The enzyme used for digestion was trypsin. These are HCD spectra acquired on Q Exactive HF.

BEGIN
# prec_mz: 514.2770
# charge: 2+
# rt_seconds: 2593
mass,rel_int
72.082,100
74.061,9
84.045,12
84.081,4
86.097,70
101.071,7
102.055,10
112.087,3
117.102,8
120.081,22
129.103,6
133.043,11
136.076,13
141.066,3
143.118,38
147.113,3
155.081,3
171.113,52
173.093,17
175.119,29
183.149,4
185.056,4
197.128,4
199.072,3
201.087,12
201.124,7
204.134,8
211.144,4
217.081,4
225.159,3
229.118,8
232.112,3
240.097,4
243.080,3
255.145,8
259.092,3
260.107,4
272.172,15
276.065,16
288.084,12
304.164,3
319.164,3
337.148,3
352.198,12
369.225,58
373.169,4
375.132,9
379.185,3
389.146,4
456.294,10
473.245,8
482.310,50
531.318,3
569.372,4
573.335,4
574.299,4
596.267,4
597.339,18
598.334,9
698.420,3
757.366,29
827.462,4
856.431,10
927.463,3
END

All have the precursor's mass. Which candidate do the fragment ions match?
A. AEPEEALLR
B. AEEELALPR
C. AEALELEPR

Final answer: B, AEEELALPR. Matched fragment ions of the b and y series: 3 for A, 7 for B and 4 for C.

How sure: 0.90
What each peak is: 84.045 imm(E-H2O), 86.097 imm(L/I), 102.055 imm(E), 112.087 imm(R-NH3), 173.093 a_2+, 175.119 y_1+, 201.087 b_2+, 255.145 y_2-NH3+, 272.172 y_2+, 456.294 y_4+, 569.372 y_5+, 698.420 y_6+, 827.462 y_7+